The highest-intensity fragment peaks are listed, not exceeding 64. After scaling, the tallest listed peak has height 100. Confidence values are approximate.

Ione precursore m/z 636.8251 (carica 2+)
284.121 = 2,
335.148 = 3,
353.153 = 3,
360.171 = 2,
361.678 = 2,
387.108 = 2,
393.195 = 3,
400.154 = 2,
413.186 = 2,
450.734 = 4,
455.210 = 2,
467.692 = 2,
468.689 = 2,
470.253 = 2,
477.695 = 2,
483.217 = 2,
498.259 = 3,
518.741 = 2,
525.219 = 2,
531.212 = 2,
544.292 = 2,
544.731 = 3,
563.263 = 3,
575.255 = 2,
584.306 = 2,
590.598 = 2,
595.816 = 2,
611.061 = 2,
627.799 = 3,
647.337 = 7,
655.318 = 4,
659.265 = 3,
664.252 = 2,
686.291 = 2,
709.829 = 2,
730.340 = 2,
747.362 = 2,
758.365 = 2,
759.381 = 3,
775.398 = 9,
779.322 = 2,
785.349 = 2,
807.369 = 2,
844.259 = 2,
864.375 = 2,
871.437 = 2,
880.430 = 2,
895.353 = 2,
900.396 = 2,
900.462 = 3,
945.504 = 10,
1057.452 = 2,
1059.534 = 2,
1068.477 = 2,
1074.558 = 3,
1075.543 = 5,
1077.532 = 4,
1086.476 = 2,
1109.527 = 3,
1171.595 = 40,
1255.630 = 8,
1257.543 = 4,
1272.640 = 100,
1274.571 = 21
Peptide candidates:
1. TPEGLQESANVK | good
Mods: none | Molecular formula: C53H89N15O21 | Theoretical neutral mass: 1271.6357 Da | Cleavages seen: 5 of 11 | Protein's organism: Homo sapiens
Assigned peaks: 647.34 -> y6, 775.40 -> y7, 945.50 -> y9, 1074.56 -> y10, 1171.60 -> y11, 498.26 -> b5, 758.37 -> y7-NH3, 1109.53 -> b11-NH3

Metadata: Material from Homo sapiens was analysed. Digestion: trypsin. MS used: timsTOF Pro. Processing: isotope clusters collapsed and converted to charge 1; other peaks left as measured.